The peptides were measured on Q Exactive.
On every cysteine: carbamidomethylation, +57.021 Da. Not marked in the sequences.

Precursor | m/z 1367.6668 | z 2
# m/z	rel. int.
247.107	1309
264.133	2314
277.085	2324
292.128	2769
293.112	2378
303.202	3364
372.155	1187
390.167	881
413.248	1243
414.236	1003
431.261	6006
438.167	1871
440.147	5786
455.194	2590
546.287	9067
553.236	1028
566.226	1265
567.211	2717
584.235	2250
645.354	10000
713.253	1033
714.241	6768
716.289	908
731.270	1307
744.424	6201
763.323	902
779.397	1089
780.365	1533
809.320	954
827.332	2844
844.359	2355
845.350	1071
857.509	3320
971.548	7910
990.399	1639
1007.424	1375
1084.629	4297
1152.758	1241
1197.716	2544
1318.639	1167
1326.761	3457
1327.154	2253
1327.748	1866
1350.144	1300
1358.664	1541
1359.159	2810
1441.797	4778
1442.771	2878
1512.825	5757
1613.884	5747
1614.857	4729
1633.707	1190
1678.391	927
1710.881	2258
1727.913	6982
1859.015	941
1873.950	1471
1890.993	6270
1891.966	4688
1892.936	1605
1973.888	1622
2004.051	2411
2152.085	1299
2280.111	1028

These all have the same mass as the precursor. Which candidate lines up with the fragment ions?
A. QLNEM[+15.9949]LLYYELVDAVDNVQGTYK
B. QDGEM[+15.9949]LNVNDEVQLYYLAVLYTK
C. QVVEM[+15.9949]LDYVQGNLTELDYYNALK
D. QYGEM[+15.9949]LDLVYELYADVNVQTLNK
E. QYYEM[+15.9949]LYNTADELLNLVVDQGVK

QYYEM[+15.9949]LYNTADELLNLVVDQGVK, choice E.

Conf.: confident
Fragment matches: y3 (303.202), y4 (431.261), y5 (546.287), y6 (645.354), y7 (744.424), y8 (857.509), y9 (971.548), y10 (1084.629), y11 (1197.716), y12 (1326.761), y13 (1441.797), y14 (1512.825), y15 (1613.884), y16 (1727.913), y17 (1890.993), y18 (2004.051), b2 (292.128), b3 (455.194), b4 (584.235), b5 (731.270), b6 (844.359), b7 (1007.424), y4-H2O (413.248), y4-NH3 (414.236), y16-NH3 (1710.881), y17-NH3 (1873.950), b3-NH3 (438.167), b4-H2O (566.226), b4-NH3 (567.211), b5-H2O (713.253), b5-NH3 (714.241), b6-CH4SO (780.365), b6-NH3 (827.332), b7-NH3 (990.399), b16-NH3 (1973.888), a2 (264.133), p-H2O++ (1358.664), p-NH3++ (1359.159), internal-EM[+15.9949] (277.085), internal-YE (293.112), internal-EM[+15.9949]L-H2O (372.155), internal-EM[+15.9949]L (390.167), internal-YEM[+15.9949] (440.147), internal-YEM[+15.9949]L (553.236), b6 iso1 (845.350), y12 iso1 (1327.748), y17 iso1 (1891.966)